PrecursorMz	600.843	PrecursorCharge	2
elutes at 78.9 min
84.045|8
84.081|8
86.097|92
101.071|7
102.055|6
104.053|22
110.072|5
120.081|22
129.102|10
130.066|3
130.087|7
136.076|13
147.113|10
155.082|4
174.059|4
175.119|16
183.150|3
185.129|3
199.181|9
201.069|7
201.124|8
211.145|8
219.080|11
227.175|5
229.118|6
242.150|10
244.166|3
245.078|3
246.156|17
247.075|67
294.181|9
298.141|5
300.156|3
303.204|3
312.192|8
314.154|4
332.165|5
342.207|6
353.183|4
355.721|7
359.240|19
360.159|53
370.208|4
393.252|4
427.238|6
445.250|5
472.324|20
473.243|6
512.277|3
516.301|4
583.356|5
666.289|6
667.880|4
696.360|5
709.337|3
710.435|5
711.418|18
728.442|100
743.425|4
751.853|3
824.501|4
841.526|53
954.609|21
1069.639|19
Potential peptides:
* MDLLQQIIAR (near certain, 99%)
Chemical formula: C52H93N15O15S; Intensity explained: 74%; Cleavages seen: 8 of 9; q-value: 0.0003; Source protein: Phosphate acetyltransferase (pta, D8DU71); Protein positions: 1-10; Organism: Segatella baroniae; Order not shown by the fragments: none
Peak identities:
84.045|8 <immonium Q-NH3>
84.081|8 <n/a>
86.097|92 <immonium L/I>
101.071|7 <immonium Q>
102.055|6 <n/a>
104.053|22 <immonium M>
110.072|5 <n/a>
120.081|22 <n/a>
129.102|10 <n/a>
130.066|3 <n/a>
130.087|7 <n/a>
136.076|13 <n/a>
147.113|10 <n/a>
155.082|4 <n/a>
174.059|4 <n/a>
175.119|16 <y1>
183.150|3 <n/a>
185.129|3 <int IA>
199.181|9 <int LL-CO>
201.069|7 <n/a>
201.124|8 <int DL-CO>
211.145|8 <n/a>
219.080|11 <a2>
227.175|5 <int LL>
229.118|6 <int DL>
242.150|10 <int LQ>
244.166|3 <n/a>
245.078|3 <n/a>
246.156|17 <y2>
247.075|67 <b2>
294.181|9 <n/a>
298.141|5 <n/a>
300.156|3 <n/a>
303.204|3 <n/a>
312.192|8 <n/a>
314.154|4 <n/a>
332.165|5 <a3>
342.207|6 <n/a>
353.183|4 <n/a>
355.721|7 <n/a>
359.240|19 <y3>
360.159|53 <b3>
370.208|4 <int LQQ>
393.252|4 <n/a>
427.238|6 <n/a>
445.250|5 <a4>
472.324|20 <y4>
473.243|6 <b4>
512.277|3 <n/a>
516.301|4 <n/a>
583.356|5 <y5-NH3>
666.289|6 <n/a>
667.880|4 <n/a>
696.360|5 <n/a>
709.337|3 <n/a>
710.435|5 <n/a>
711.418|18 <y6-NH3>
728.442|100 <y6>
743.425|4 <n/a>
751.853|3 <n/a>
824.501|4 <y7-NH3>
841.526|53 <y7>
954.609|21 <y8>
1069.639|19 <y9>

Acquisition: The sample was taken from Segatella baroniae B14. Sample conditions: strain: B14; material: cells; medium: M2-B. The proteins were cleaved with trypsin. The peptide ions were fragmented by HCD; the mass spectrometer was Q Exactive HF.